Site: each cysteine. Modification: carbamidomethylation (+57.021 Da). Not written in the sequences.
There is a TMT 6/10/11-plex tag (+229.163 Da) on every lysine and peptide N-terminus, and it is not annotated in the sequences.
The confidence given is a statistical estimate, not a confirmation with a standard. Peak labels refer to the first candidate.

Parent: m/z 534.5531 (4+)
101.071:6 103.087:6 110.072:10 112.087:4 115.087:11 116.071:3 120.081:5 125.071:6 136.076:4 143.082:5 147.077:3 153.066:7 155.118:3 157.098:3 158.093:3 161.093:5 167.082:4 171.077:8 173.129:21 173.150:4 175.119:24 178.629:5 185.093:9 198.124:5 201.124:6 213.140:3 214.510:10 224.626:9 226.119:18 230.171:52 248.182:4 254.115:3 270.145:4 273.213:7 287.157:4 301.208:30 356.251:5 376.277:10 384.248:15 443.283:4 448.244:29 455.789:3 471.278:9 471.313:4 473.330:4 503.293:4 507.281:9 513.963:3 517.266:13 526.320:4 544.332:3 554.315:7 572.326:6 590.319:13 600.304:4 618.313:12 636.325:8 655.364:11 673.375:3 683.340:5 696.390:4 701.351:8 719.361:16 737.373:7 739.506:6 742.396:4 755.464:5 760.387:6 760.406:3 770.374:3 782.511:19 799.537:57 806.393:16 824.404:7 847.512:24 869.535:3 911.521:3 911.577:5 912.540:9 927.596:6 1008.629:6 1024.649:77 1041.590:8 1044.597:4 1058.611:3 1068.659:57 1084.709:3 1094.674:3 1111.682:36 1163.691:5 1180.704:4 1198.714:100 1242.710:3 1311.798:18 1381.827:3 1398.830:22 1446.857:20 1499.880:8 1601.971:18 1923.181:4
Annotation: immonium Q 101.071, immonium R-NH3 112.087, internal SP-CO 157.098, y1-NH3+ 158.093, internal SP-H2O 167.082, internal SI-CO 173.129, y1+ 175.119, internal SP 185.093, internal PQ-CO 198.124, internal SI 201.124, internal PQ 226.119, tag ion 230.171, a1+ 273.213, b1+ 301.208, b2-CH4SO+ 384.248, b2+ 448.244, y6-NH3++ 455.789, b3-CH4SO+ 471.278, a3+ 507.281, b3-H2O+ 517.266, b4-CH4SO+ 572.326, b4-H2O+ 618.313, b4+ 636.325, b5-CH4SO+ 673.375, b5-H2O+ 719.361, b5+ 737.373, b6-CH4SO+ 760.406, y5-NH3+ 782.511, y5+ 799.537, b6-H2O+ 806.393, b6+ 824.404, y6+ 927.596, y7+ 1024.649, y8+ 1111.682, y9-H2O+ 1180.704, y9+ 1198.714, y10+ 1311.798, y11+ 1398.830, y12+ 1499.880
Plausible peptides:
#1 AM[+15.9949]STTSISSPQPGKLR (confidence 0.99)
Formula: C85[13C]8H161N23[15N]2O29S
Calculated monoisotopic mass: 2134.1822 Da
Precursor error: +0.5 ppm
Explained intensity: 62%
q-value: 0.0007
Protein match: Drebrin-like protein (DBNL, Q9UJU6)
Observed mass: 2134.183 Da
Order not fixed by the main ion series: S3-T4, P12-L15

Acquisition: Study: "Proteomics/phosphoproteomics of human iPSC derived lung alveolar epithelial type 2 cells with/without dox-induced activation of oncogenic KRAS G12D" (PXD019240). Taxonomy: Homo sapiens. Sample details: strain: iPSC line with NKX2-1 GFP and SFTPC tdTomato reporters; material: iPSC-derived alveolar epithelial type 2 cells; genotype: doxycycline-inducible KRAS G12D in AAVS1; extract: whole proteome; tmt mix: doxycycline vs vehicle. Protein cleavage by trypsin. Run on Q Exactive HF-X. Fragments with a clear isotope pattern were recalculated as singly charged ions.